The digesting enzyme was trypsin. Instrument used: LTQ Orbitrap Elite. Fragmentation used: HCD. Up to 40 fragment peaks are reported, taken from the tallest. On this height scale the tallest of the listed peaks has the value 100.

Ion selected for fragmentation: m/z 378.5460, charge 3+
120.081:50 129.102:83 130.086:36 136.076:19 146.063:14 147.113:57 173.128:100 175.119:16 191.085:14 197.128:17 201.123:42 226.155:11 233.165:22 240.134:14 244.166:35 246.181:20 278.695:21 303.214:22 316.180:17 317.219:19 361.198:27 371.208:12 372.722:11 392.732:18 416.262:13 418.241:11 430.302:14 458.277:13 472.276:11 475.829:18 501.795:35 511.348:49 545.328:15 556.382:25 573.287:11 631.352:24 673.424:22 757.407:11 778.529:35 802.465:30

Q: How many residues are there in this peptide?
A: Number of residues: 10.

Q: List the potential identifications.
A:
#1 MSLEKDIAVK - high, 99%

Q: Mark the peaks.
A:
129.102: y1-H2O
147.113: y1
130.086: y1-NH3
501.795: y9^2+
802.465: y7
673.424: y6
246.181: y2
317.219: y3
392.732: y7-H2O^2+
545.328: y5
191.085: a2
430.302: y4
458.277: y8^2+

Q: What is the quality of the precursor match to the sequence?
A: Compared with the calculated m/z (378.5460), the error amounts to 0.0 ppm.

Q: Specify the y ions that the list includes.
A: y1, y2, y3, y4, y5, y6, y7, y8 and y9.

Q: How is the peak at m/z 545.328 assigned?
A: The identity of the m/z 545.328 peak is y5: the last 5 residues (DIAVK), charge 1+.

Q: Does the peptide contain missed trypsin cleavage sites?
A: 1, located after K5.